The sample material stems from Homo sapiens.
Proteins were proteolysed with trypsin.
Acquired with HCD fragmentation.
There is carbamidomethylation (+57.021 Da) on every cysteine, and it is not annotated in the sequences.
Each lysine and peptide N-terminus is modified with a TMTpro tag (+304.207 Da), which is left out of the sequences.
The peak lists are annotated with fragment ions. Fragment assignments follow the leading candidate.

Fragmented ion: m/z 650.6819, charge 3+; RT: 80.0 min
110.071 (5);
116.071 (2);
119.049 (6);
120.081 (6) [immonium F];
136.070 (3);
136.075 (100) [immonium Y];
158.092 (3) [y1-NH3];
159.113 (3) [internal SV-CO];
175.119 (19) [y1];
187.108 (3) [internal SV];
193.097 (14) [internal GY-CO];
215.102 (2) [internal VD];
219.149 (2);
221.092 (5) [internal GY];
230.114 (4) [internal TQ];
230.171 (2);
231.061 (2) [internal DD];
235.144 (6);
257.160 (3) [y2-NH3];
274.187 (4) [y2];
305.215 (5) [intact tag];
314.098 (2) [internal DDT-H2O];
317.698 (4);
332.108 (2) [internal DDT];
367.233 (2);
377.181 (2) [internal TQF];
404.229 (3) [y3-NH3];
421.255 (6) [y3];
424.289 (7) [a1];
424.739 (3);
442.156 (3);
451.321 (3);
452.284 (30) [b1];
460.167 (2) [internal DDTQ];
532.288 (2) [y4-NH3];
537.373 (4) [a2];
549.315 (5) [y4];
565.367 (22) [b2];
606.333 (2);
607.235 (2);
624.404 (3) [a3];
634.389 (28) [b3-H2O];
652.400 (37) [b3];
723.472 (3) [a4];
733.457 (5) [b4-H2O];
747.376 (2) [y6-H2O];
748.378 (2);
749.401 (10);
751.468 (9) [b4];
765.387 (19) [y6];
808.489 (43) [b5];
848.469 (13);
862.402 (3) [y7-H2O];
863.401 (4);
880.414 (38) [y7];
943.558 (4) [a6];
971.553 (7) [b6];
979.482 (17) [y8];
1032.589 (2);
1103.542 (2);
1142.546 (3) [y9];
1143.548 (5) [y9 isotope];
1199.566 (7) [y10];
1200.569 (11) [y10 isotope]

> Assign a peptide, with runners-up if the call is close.
FISVGYVDDTQFVR 99%

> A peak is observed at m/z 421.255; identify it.
The signal at m/z 421.255 is annotated y3: the last 3 residues (FVR), charge 1+.